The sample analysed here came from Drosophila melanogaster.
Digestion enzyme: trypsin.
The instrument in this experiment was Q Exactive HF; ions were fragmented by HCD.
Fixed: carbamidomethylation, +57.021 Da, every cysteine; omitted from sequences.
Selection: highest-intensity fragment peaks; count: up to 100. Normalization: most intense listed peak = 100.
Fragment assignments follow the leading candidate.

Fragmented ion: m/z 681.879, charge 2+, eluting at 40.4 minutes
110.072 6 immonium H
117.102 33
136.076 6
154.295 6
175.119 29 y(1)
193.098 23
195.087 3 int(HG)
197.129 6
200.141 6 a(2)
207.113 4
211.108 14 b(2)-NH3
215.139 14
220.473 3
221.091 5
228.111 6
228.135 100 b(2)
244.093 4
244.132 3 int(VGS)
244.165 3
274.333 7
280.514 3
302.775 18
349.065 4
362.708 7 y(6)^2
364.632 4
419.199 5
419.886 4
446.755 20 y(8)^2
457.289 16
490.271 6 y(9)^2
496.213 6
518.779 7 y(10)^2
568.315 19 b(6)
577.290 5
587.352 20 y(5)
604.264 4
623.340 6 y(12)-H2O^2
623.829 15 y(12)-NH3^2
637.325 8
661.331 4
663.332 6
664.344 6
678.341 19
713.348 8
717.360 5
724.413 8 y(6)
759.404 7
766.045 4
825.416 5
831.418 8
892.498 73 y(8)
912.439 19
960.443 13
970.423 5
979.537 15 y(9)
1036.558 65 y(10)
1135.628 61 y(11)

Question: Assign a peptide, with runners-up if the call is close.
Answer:
1) VQVGSPAHGELLR (confidence 99%)

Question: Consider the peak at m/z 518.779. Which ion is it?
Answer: m/z 518.779 is identified as y(10)^2, representing the last 10 residues (GSPAHGELLR), charge 2+.

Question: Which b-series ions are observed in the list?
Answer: b2 and b6.

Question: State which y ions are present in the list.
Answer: y1, y5, y6, y8, y9, y10 and y11.

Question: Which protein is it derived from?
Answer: Z band alternatively spliced PDZ-motif protein 66, isoform E (Zasp66, Q8IQB4), residues 68 to 80 (other genes whose proteins hold it: 2).